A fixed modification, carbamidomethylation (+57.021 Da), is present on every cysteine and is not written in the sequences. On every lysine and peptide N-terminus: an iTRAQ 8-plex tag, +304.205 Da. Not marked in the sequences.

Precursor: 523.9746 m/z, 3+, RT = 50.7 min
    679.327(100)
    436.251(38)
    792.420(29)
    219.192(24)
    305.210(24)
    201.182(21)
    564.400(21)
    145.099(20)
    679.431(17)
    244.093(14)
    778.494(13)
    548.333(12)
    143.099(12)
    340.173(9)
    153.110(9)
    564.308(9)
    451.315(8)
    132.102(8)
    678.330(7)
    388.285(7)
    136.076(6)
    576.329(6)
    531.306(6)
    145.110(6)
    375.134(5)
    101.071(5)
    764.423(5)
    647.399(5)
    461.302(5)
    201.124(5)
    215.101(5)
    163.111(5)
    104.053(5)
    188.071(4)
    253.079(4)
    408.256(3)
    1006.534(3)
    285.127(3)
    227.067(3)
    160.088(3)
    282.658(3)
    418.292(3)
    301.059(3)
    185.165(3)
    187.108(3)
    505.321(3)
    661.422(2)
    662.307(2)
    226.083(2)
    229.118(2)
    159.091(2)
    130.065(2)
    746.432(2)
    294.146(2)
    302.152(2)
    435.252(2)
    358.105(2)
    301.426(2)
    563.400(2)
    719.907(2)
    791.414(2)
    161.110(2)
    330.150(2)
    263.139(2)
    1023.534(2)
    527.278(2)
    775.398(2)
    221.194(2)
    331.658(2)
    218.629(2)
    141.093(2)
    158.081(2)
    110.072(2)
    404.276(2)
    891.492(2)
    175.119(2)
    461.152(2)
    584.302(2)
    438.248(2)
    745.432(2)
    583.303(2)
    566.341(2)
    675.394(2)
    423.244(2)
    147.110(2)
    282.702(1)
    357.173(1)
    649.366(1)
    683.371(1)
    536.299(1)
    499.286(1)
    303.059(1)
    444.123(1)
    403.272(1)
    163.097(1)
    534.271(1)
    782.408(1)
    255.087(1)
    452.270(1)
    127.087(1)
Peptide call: MQDLVDKL
Confidence in the match: 99%
PTMs: only the fixed ones; Bonds covered: 7 of 7; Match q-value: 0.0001; Cleavage: one end was not made by the enzyme; Residues whose order the peaks leave open: none
Peaks accounted for: 679.33 b(3), 436.25 b(1), 792.42 b(4), 305.21 cleaved tag, 564.40 y(2), 679.43 y(3), 244.09 internal-QD, 778.49 y(4), 548.33 internal-DK, 564.31 b(2), 132.10 y(1), 101.07 Q immonium, 764.42 a(4), 647.40 internal-VDK, 201.12 internal-DL-CO, 215.10 internal-VD, 104.05 M immonium, 408.26 a(1), 1006.53 b(6), 187.11 internal-VD-CO, 661.42 y(3)-H2O, 662.31 b(3)-NH3, 229.12 internal-DL, 719.91 b(7)(2+), 775.40 b(4)-NH3, 891.49 b(5), 282.70 y(2)(2+), 357.17 internal-QDL

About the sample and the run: The sample was sourced from Penaeus vannamei. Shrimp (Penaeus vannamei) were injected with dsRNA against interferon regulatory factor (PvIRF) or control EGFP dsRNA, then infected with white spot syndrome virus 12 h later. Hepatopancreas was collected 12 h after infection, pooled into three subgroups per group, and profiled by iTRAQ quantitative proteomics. The sample: material: hepatopancreas; treatment: white spot syndrome virus infection; time: 12 h post infection. The protease here was trypsin. Instrument of acquisition: Q Exactive HF.